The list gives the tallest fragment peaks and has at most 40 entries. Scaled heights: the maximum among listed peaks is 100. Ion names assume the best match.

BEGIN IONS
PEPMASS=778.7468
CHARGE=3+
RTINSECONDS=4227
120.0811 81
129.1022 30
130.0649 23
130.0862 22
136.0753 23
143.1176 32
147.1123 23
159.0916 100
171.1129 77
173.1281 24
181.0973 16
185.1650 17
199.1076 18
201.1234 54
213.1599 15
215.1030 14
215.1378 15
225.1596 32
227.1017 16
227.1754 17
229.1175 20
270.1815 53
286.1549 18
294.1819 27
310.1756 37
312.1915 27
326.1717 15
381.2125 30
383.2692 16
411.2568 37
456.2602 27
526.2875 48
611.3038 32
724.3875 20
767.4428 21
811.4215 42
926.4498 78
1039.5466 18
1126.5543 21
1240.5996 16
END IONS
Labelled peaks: 147.1123 y1 +K | 310.1756 y2 +Y | 381.2125 y3 +A | 611.3038 y5 +TE | 724.3875 y6 +L | 811.4215 y7 +S | 926.4498 y8 +D | 1126.5543 y10 +SL | 1240.5996 y11 +N | 171.1129 b2 +VA | 270.1815 b3 +V | 456.2602 b4 +W | 767.4428 b7 +PTL | 129.1022 y1-H2O | 130.0862 y1-NH3 | 143.1176 a2 | 173.1281 SL-CO internal | 181.0973 PT-H2O internal | 185.1650 LV-CO internal | 199.1076 PT internal | 201.1234 SL internal | 213.1599 LV internal | 215.1030 VD internal | 215.1378 TL internal | 229.1175 DI internal | 286.1549 VW internal | 294.1819 PTL-H2O internal | 312.1915 PTL internal | 411.2568 PTLV internal | 526.2875 PTLVD internal | 136.0753 Imm-Y | 159.0916 Imm-W
Best candidate: VAVWPTLVDINSLDSLTEAYK, confident
Formula: C107H168N24O34 | Calculated mass: 2333.2155 Da | Mass error: +1.3 ppm | Matched intensity: 83% | Cleavages seen: 13 of 20 | Observed mass: 2333.219 Da | Peptide ends: one end was not made by the enzyme

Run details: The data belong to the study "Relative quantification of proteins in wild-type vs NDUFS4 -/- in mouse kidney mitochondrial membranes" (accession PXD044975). Sample: Mus musculus. The sample: material: kidney mitochondrial membranes; genotype: wild type; health: healthy; time: age 4-5 weeks. Enzymatic digestion was performed using trypsin. Instrument: Q Exactive HF (fragmentation by HCD).